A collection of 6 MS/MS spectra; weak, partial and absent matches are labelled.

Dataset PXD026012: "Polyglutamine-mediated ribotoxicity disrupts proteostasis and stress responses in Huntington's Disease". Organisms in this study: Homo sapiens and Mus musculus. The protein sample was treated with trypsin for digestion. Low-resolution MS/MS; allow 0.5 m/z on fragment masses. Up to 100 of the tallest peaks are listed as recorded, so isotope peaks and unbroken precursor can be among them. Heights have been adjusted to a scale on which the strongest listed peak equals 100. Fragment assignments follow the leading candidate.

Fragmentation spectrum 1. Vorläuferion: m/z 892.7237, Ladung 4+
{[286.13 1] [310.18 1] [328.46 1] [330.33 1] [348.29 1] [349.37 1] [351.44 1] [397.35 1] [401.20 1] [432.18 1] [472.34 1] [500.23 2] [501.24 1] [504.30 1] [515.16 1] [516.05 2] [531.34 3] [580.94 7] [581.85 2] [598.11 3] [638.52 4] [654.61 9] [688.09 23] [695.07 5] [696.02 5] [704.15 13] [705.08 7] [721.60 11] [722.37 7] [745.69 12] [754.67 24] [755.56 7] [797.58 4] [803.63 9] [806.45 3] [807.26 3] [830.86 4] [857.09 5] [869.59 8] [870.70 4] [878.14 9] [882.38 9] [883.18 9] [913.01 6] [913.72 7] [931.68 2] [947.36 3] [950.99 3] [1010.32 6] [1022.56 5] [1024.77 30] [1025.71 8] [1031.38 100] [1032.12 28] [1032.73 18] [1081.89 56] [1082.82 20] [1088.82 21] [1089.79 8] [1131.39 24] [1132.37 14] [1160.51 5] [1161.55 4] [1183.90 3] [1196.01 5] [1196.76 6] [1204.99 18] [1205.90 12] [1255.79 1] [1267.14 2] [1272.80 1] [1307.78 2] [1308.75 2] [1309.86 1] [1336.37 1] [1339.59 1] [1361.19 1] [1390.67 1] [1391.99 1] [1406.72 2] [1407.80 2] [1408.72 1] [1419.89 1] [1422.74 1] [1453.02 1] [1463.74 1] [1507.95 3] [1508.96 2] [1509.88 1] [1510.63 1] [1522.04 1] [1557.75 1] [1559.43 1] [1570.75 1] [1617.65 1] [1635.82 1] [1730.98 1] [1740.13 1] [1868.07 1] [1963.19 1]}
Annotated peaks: y14++ at 882.38; y15++ at 947.36; y17++ at 1031.38; y17+++ at 688.09; y18++ at 1081.89; y18+++ at 721.60; y19++ at 1131.39; y20++ at 1204.99; b10++ at 531.34; b11 at 1160.51; b11++ at 580.94; b12 at 1307.78; b12++ at 654.61; b13 at 1406.72; b13++ at 704.15; b14 at 1507.95; b14++ or y19+++ at 754.67; b11 isotope at 1161.55; b12 isotope at 1308.75; b13 isotope at 1407.80; b14 isotope at 1508.96
Sequence: TLLPHDPTADVFVTPAEEK[+43.0058]PIEIQWVKPEPK
Match confidence: very low

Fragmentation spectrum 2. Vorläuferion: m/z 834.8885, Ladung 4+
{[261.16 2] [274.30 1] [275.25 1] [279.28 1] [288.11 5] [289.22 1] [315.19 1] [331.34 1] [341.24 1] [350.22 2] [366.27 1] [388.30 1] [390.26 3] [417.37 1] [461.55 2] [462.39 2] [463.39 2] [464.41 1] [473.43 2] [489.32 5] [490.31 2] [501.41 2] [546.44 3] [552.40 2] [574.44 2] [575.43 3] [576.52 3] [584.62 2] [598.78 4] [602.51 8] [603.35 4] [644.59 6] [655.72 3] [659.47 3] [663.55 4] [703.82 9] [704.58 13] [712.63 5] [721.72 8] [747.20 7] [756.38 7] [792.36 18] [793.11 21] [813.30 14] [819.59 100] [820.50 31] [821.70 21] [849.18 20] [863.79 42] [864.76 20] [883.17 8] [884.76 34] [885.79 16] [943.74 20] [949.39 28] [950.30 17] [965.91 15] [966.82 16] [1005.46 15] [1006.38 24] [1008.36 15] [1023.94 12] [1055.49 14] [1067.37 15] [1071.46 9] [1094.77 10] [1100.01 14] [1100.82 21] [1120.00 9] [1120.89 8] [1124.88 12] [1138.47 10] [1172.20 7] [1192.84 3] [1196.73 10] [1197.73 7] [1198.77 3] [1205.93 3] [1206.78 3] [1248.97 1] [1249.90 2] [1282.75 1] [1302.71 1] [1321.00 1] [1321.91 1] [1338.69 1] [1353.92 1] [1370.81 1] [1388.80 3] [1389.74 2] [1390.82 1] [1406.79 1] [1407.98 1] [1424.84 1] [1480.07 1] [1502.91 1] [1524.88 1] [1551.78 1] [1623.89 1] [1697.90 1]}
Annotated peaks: y10 at 1196.73; y10++ at 598.78; y12++ at 712.63; y13++ at 792.36; y14++ at 849.18; y15++ at 884.76; y16++ at 965.91; y16+++ at 644.59; y17++ at 1023.94; y18++ at 1067.37; y19++ at 1124.88; y20++ at 1205.93; b13++ at 703.82; b18-H2O++ at 1005.46; b10-H2O or b19++ at 1071.46; y10 isotope at 1197.73
Sequence: EN[+0.9840]GFHGLVAYDSDYALC[+57.0215]NIPYYFSAHALK
Match confidence: medium

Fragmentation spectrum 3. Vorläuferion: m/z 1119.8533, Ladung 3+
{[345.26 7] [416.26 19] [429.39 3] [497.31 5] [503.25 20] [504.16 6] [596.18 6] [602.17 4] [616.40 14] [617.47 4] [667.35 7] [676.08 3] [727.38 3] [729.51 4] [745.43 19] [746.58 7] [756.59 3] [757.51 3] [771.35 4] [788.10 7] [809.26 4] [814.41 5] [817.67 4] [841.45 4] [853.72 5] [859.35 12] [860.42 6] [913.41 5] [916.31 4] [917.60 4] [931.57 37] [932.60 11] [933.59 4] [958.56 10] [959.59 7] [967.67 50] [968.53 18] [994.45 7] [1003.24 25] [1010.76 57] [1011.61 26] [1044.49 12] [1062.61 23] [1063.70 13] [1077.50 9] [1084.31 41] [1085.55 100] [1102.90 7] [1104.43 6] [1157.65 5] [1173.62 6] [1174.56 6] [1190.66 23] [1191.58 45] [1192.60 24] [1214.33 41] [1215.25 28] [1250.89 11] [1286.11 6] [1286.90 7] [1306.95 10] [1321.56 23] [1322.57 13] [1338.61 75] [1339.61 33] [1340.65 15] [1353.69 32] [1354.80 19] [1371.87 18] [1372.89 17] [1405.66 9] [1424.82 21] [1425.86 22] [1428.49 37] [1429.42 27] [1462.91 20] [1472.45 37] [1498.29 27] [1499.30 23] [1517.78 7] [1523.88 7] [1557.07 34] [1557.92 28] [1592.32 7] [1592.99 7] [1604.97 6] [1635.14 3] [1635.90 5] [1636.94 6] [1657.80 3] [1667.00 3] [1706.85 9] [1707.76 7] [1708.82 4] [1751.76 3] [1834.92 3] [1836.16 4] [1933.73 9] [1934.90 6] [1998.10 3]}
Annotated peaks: y3 at 345.26; y4 at 416.26; y5 at 503.25; y6 at 616.40; y7 at 745.43; y8 at 931.57; y9 at 1062.61; y10 at 1190.66; y11 at 1353.69; y12 at 1424.82; y13 at 1523.88; y18++ at 1010.76; y19++ at 1084.31; y20++ at 1157.65; b6 at 602.17; b9 at 859.35; b10 at 916.31; b11 at 1044.49; b12 at 1191.58; b13 at 1338.61; b17 at 1706.85; b18 at 1834.92; b19++ at 967.67; b20++ at 1003.24; b23++ at 1214.33; b24++ at 1306.95; b25++ at 1371.87; b26++ at 1428.49; b29++ at 1557.07; b30++ at 1592.32; y7-H2O at 727.38; b9-H2O at 841.45; b19-H2O++ at 958.56; b27-H2O++ at 1462.91; b28-H2O++ at 1498.29; b13-NH3 or y24++ at 1321.56; y5 isotope at 504.16; y6 isotope at 617.47; y7 isotope at 746.58; b9 isotope at 860.42; y8 isotope at 932.60; y9 isotope at 1063.70; b12 isotope at 1192.60; b13 isotope at 1339.61; y11 isotope at 1354.80; y12 isotope at 1425.86; b17 isotope at 1707.76
Sequence: [+57.0215]-LSGGDDDAAGQFFPEAAQVAYQMWELSAVAR
Match confidence: very low
Close rivals: LSGGDD[+57.0215]DAAGQFFPEAAQVAYQMWELSAVAR, very low; LSGGD[+57.0215]DDAAGQFFPEAAQVAYQMWELSAVAR, very low
Same sequence; the site is what is uncertain.

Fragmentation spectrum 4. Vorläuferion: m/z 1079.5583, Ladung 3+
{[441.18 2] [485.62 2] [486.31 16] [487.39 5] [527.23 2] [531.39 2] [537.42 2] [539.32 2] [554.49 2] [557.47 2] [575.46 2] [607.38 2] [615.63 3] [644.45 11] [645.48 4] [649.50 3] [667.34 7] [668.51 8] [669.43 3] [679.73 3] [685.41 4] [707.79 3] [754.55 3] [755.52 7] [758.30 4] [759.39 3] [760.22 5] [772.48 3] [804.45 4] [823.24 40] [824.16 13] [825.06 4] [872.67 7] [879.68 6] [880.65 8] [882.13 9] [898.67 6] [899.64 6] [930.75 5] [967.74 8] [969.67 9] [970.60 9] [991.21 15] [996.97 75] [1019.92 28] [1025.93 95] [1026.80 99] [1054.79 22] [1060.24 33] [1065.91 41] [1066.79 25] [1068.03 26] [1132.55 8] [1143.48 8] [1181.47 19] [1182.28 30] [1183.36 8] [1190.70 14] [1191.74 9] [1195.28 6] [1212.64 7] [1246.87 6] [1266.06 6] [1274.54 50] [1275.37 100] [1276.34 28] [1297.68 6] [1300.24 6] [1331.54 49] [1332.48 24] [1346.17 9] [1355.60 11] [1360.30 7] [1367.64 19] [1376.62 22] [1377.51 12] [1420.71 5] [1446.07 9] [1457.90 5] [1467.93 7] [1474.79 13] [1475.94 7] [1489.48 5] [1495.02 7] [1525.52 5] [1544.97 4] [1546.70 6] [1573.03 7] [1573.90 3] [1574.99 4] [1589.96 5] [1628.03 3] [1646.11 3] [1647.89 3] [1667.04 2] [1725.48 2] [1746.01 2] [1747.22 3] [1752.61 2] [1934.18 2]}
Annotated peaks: y4 at 486.31; y5 at 557.47; y6 at 644.45; y10 at 1190.70; y13 at 1474.79; b7 at 772.48; b16++ at 882.13; b18 at 1934.18; b18++ at 967.74; b27++ at 1489.48; b24-H2O++ at 1331.54; y25++ or b25++ at 1376.62; y4 isotope at 487.39; y10 isotope at 1191.74; y13 isotope at 1475.94
Sequence: QKVEGTEPTTAFNLFVGNLNFNK[+43.0058]SAPELK
Match confidence: very low

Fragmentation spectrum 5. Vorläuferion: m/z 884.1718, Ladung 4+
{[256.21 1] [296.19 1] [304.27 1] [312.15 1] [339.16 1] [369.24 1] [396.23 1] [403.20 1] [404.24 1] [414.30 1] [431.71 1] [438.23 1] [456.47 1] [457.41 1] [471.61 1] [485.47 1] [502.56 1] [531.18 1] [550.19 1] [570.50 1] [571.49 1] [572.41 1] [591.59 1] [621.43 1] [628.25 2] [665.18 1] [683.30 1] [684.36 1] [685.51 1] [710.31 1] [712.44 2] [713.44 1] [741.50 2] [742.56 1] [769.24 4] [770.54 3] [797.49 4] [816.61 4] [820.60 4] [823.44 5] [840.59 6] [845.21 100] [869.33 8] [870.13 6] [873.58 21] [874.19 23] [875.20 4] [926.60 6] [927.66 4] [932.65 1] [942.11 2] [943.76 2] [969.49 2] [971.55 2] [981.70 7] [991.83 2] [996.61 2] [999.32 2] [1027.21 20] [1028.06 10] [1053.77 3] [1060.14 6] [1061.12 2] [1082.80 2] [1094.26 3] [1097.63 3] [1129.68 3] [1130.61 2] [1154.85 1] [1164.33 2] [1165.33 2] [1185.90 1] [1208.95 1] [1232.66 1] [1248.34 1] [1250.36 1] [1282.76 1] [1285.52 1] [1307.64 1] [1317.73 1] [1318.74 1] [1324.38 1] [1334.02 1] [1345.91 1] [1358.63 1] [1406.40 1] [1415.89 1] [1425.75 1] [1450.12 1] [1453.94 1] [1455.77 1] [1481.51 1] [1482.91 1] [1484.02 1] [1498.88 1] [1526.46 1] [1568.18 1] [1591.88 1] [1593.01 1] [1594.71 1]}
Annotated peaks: y14++ at 820.60; y16+++ at 628.25; y26+++ at 1027.21; y27+++ at 1060.14; b7 at 823.44; b13++ at 769.24; b18++ at 1082.80; y9-NH3 at 926.60; y9-NH3 isotope at 927.66
Sequence: [+43.0058]-DPTVHDDVLELEMDELNRHEC[+57.0215]MAPLTALVK
Match confidence: very low

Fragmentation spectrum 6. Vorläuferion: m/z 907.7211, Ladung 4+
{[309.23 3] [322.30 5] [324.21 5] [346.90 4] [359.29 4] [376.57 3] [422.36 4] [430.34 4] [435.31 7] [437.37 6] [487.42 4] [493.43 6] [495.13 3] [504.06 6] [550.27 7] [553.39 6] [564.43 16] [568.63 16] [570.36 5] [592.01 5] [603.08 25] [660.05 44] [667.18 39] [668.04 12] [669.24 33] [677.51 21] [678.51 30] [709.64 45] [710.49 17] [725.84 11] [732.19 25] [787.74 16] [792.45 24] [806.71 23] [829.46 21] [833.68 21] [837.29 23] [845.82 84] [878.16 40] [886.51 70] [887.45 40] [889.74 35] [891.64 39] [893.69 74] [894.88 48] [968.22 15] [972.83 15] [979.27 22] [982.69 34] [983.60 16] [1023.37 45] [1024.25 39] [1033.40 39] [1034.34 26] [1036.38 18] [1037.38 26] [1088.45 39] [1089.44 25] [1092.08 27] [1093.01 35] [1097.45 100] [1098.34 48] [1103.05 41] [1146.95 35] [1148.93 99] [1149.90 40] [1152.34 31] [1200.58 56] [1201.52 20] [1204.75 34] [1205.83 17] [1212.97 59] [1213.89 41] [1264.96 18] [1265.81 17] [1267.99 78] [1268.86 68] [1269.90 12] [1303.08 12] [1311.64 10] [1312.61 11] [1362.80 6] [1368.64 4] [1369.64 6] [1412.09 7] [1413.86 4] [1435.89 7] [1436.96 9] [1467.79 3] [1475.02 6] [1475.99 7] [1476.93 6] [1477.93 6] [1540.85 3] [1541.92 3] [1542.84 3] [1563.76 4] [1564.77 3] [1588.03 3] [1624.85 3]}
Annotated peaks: y2 at 322.30; y3 at 435.31; y4 at 564.43; y5 at 677.51; y7 at 893.69; y10 at 1204.75; y10++ at 603.08; y16++ at 982.69; y17++ at 1033.40; y18++ at 1097.45; y19++ at 1146.95; b6 at 792.45; b13 at 1563.76; b18++ at 1092.08; b19++ at 1148.93; b20++ at 1212.97; b28+++ at 1103.05; y13-H2O at 1540.85; b22++ or y22++ at 1311.64; y7 isotope at 894.88; y10 isotope at 1205.83; b13 isotope at 1564.77
Sequence: [+57.0215]-IASHYYITNDTVQTYNQLLKPTLSEIELFR
Match confidence: very low
Close rivals: IASH[+57.0215]YYITNDTVQTYNQLLKPTLSEIELFR, very low
Same sequence; the site is what is uncertain.